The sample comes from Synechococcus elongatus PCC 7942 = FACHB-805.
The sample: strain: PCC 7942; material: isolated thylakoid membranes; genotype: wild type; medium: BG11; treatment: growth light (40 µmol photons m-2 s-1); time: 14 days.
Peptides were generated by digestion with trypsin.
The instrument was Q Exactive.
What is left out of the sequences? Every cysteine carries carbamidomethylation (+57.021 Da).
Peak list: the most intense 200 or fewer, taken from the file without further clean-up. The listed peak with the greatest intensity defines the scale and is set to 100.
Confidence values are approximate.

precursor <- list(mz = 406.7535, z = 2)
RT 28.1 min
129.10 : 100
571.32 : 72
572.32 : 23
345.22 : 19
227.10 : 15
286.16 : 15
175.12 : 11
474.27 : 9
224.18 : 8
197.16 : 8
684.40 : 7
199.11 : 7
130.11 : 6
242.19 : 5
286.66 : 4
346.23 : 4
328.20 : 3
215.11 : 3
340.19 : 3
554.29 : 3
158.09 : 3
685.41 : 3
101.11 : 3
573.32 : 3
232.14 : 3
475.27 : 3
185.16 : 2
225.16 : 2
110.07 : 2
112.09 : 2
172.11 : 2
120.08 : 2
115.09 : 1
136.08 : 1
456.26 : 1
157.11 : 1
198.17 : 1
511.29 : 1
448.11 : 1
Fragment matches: 175.12 y1 | 232.14 y2 | 345.22 y3 | 474.27 y4 | 571.32 y5 | 286.16 y5^2+ | 684.40 y6 | 242.19 b2 | 157.11 y1-H2O | 158.09 y1-NH3 | 215.11 y2-NH3 | 328.20 y3-NH3 | 456.26 y4-H2O | 554.29 y5-NH3 | 224.18 b2-H2O | 225.16 b2-NH3 | 101.11 a1 | 199.11 internal PE-CO | 227.10 internal PE | 340.19 internal LPE | 112.09 imm(R-NH3) | 286.66 y5^2+ 13C | 346.23 y3 13C | 475.27 y4 13C | 572.32 y5 13C | 573.32 y5 13C2 | 685.41 y6 13C
Match: KLPEIGR (99%)
Intensity explained: 65%
Source protein: Sec-independent protein translocase protein TatA (tatA, Q31RR1)
Residues: 26-32
Species: Synechococcus elongatus
Order taken from the database: none